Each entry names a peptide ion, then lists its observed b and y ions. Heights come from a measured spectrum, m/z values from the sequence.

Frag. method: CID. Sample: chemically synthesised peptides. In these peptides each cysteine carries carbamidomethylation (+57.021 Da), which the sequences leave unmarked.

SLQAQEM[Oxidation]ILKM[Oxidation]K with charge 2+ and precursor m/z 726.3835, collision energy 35
294.148 : 68 [y2]
329.182 : 22 [b3]
398.227 : 1 [y6^2]
400.219 : 28 [b4]
422.243 : 58 [y3]
528.278 : 15 [b5]
535.327 : 45 [y4]
562.296 : 32 [y9^2]
579.813 : 7 [b10^2]
626.325 : 100 [y10^2]
648.411 : 32 [y5]
653.331 : 52 [b11^2]
657.320 : 23 [b6]
682.867 : 18 [y11^2]
795.447 : 40 [y6]
804.356 : 15 [b7]
917.440 : 37 [b8]
924.489 : 48 [y7]
1030.524 : 56 [b9]
1052.548 : 32 [y8]
1123.585 : 68 [y9]
1158.619 : 23 [b10]
1251.644 : 11 [y10]
1305.654 : 20 [b11]

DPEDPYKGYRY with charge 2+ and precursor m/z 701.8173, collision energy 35
213.087 : 1 [b2]
338.182 : 2 [y2]
342.130 : 4 [b3]
423.187 : 1 [b7^2]
425.216 : 3 [y6^2]
457.157 : 4 [b4]
473.743 : 7 [y7^2]
501.246 : 1 [y3]
531.256 : 10 [y8^2]
554.209 : 3 [b5]
558.267 : 5 [y4]
595.777 : 4 [y9^2]
611.280 : 10 [b10^2]
644.304 : 100 [y10^2]
686.362 : 5 [y5]
717.273 : 1 [b6]
845.368 : 1 [b7]
849.425 : 1 [y6]
902.389 : 1 [b8]
946.478 : 12 [y7]
1061.505 : 3 [y8]
1065.452 : 1 [b9]
1190.548 : 1 [y9]
1221.553 : 1 [b10]

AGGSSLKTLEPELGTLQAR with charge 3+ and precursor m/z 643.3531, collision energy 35
186.087 : 1 [b3]
244.153 : 1 [y4^2]
246.156 : 3 [y2]
273.119 : 1 [b4]
301.169 : 1 [b7^2]
323.188 : 1 [y6^2]
360.151 : 1 [b5]
374.215 : 13 [y3]
379.730 : 5 [y7^2]
408.235 : 1 [b9^2]
444.251 : 1 [y8^2]
472.756 : 19 [b10^2]
473.235 : 8 [b6]
487.299 : 11 [y4]
492.777 : 100 [y9^2]
521.282 : 6 [b11^2]
557.299 : 12 [y10^2]
585.804 : 21 [b12^2]
588.346 : 17 [y5]
601.330 : 12 [b7]
613.841 : 4 [y11^2]
642.346 : 1 [b13^2]
664.364 : 2 [y12^2]
670.856 : 22 [b14^2]
702.378 : 2 [b8]
721.380 : 10 [b15^2]
728.412 : 9 [y13^2]
758.452 : 15 [y7]
777.922 : 13 [b16^2]
784.954 : 6 [y14^2]
815.462 : 14 [b9]
828.470 : 6 [y15^2]
841.952 : 13 [b17^2]
871.986 : 4 [y16^2]
877.470 : 9 [b18^2]
887.495 : 3 [y8]
900.497 : 6 [y17^2]
929.007 : 1 [y18^2]
944.505 : 80 [b10]
984.547 : 11 [y9]
1041.557 : 1 [b11]
1113.590 : 1 [y10]
1170.600 : 6 [b12]
1226.674 : 1 [y11]
1283.684 : 1 [b13]
1340.706 : 1 [b14]
1441.753 : 1 [b15]

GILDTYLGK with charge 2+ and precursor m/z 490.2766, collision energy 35
147.113 : 1 [y1]
171.113 : 20 [b2]
204.134 : 7 [y2]
284.197 : 13 [b3]
317.218 : 4 [y3]
348.682 : 1 [y6^2]
399.224 : 5 [b4]
405.224 : 33 [y7^2]
461.766 : 1 [y8^2]
480.282 : 6 [y4]
500.271 : 3 [b5]
581.329 : 11 [y5]
663.335 : 3 [b6]
696.356 : 50 [y6]
776.419 : 9 [b7]
809.440 : 100 [y7]
833.440 : 1 [b8]
922.524 : 1 [y8]

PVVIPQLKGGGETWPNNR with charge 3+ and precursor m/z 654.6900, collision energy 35
197.128 : 4 [b2]
202.106 : 1 [y3^2]
250.632 : 1 [y4^2]
289.162 : 1 [y2]
296.197 : 12 [b3]
343.672 : 1 [y5^2]
394.196 : 1 [y6^2]
403.205 : 1 [y3]
409.281 : 7 [b4]
438.289 : 1 [b8^2]
458.717 : 1 [y7^2]
487.228 : 1 [y8^2]
495.311 : 1 [b10^2]
500.258 : 10 [y4]
506.334 : 1 [b5]
544.249 : 1 [y10^2]
588.343 : 1 [b12^2]
608.297 : 2 [y11^2]
634.392 : 4 [b6]
638.867 : 5 [b13^2]
664.839 : 1 [y12^2]
686.337 : 3 [y5]
731.906 : 4 [b14^2]
747.476 : 2 [b7]
777.395 : 100 [y14^2]
780.433 : 1 [b15^2]
787.385 : 3 [y6]
833.937 : 24 [y15^2]
837.454 : 1 [b16^2]
875.571 : 2 [b8]
883.471 : 70 [y16^2]
894.476 : 1 [b17^2]
916.427 : 1 [y7]
933.005 : 6 [y17^2]
973.449 : 1 [y8]
989.614 : 1 [b10]
1030.470 : 1 [y9]
1046.636 : 1 [b11]
1087.492 : 3 [y10]
1175.678 : 1 [b12]
1215.587 : 1 [y11]
1276.726 : 1 [b13]
1328.671 : 1 [y12]
1462.805 : 1 [b14]
1553.782 : 1 [y14]

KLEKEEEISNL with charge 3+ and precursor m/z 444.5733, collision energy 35
132.102 : 3 [y1]
186.118 : 1 [b3^2]
242.186 : 1 [b2]
246.145 : 2 [y2]
250.166 : 1 [b4^2]
333.177 : 2 [y3]
371.229 : 4 [b3]
379.208 : 5 [b6^2]
481.245 : 1 [y8^2]
499.324 : 1 [b4]
500.271 : 38 [b8^2]
543.787 : 24 [b9^2]
575.304 : 1 [y5]
600.809 : 100 [b10^2]
628.366 : 1 [b5]
704.346 : 1 [y6]
757.409 : 1 [b6]
833.389 : 1 [y7]
886.452 : 1 [b7]
961.484 : 1 [y8]
1090.526 : 1 [y9]

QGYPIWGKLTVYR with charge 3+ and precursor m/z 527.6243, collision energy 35
175.119 : 3 [y1]
186.087 : 4 [b2]
219.129 : 2 [y3^2]
269.653 : 5 [y4^2]
326.195 : 5 [y5^2]
338.182 : 11 [y2]
349.151 : 8 [b3]
390.242 : 4 [y6^2]
418.753 : 42 [y7^2]
437.251 : 22 [y3]
511.793 : 63 [y8^2]
538.298 : 39 [y4]
559.287 : 2 [b5]
568.335 : 30 [y9^2]
616.861 : 100 [y10^2]
622.345 : 1 [b11^2]
651.382 : 25 [y5]
698.393 : 36 [y11^2]
726.904 : 22 [y12^2]
745.367 : 1 [b6]
779.477 : 2 [y6]
802.388 : 1 [b7]
836.499 : 4 [y7]
930.483 : 1 [b8]
1022.578 : 1 [y8]
1043.567 : 1 [b9]
1135.662 : 1 [y9]

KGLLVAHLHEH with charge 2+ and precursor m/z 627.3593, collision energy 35
186.124 : 1 [b2]
256.184 : 2 [b5^2]
285.119 : 16 [y2]
299.208 : 13 [b3]
336.664 : 2 [y5^2]
360.232 : 1 [b7^2]
372.183 : 4 [y6^2]
412.292 : 24 [b4]
416.774 : 1 [b8^2]
422.178 : 26 [y3]
478.259 : 6 [y8^2]
485.303 : 12 [b9^2]
511.360 : 42 [b5]
535.262 : 33 [y4]
549.825 : 47 [b10^2]
563.312 : 73 [y10^2]
582.397 : 46 [b6]
672.321 : 30 [y5]
719.456 : 24 [b7]
743.358 : 59 [y6]
832.540 : 49 [b8]
842.427 : 30 [y7]
955.511 : 14 [y8]
969.599 : 47 [b9]
1068.595 : 3 [y9]
1098.642 : 100 [b10]
1125.616 : 13 [y10]

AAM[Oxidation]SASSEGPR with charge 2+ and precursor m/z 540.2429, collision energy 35
175.119 : 2 [y1]
272.172 : 10 [y2]
273.138 : 1 [y5^2]
290.117 : 9 [b3]
329.193 : 35 [y3]
377.149 : 8 [b4]
448.186 : 41 [b5]
458.236 : 9 [y4]
469.206 : 91 [y9^2]
504.724 : 8 [y10^2]
535.218 : 1 [b6]
545.268 : 15 [y5]
622.250 : 4 [b7]
632.300 : 100 [y6]
703.337 : 22 [y7]
751.293 : 13 [b8]
790.369 : 60 [y8]
808.314 : 8 [b9]
905.367 : 1 [b10]
937.404 : 5 [y9]

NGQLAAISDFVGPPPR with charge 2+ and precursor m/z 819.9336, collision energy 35
272.172 : 5 [y2]
300.130 : 12 [b3]
369.224 : 4 [y3]
413.214 : 23 [b4]
466.277 : 57 [y4]
484.251 : 11 [b5]
486.251 : 3 [y9^2]
523.299 : 87 [y5]
555.289 : 10 [b6]
578.311 : 2 [y11^2]
622.367 : 15 [y6]
668.373 : 29 [b7]
670.372 : 12 [y13^2]
734.401 : 11 [y14^2]
755.405 : 29 [b8]
769.436 : 15 [y7]
870.432 : 9 [b9]
884.462 : 27 [y8]
971.495 : 91 [y9]
1017.500 : 11 [b10]
1084.579 : 40 [y10]
1116.568 : 52 [b11]
1155.616 : 44 [y11]
1173.590 : 42 [b12]
1226.653 : 100 [y12]
1270.643 : 3 [b13]
1339.737 : 14 [y13]
1367.695 : 5 [b14]
1464.748 : 4 [b15]

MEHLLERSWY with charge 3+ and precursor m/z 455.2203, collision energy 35
182.081 : 41 [y1]
199.578 : 1 [b3^2]
256.120 : 2 [b4^2]
261.090 : 3 [b2]
312.662 : 9 [b5^2]
368.160 : 5 [y2]
370.672 : 1 [y5^2]
377.184 : 6 [b6^2]
398.149 : 13 [b3]
427.214 : 7 [y6^2]
455.193 : 1 [y3]
455.234 : 1 [b7^2]
483.756 : 8 [y7^2]
498.750 : 19 [b8^2]
511.233 : 15 [b4]
552.285 : 17 [y8^2]
591.790 : 95 [b9^2]
611.294 : 11 [y4]
616.807 : 100 [y9^2]
624.317 : 5 [b5]
740.336 : 37 [y5]
753.360 : 2 [b6]
853.420 : 6 [y6]
909.461 : 1 [b7]
966.504 : 3 [y7]
996.493 : 5 [b8]

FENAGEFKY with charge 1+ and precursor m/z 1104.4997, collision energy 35
310.176 : 2 [y2]
391.161 : 10 [b3]
457.245 : 44 [y3]
462.198 : 17 [b4]
519.220 : 19 [b5]
586.287 : 28 [y4]
643.309 : 35 [y5]
648.262 : 48 [b6]
714.346 : 35 [y6]
795.331 : 64 [b7]
828.389 : 100 [y7]
923.426 : 38 [b8]
957.431 : 6 [y8]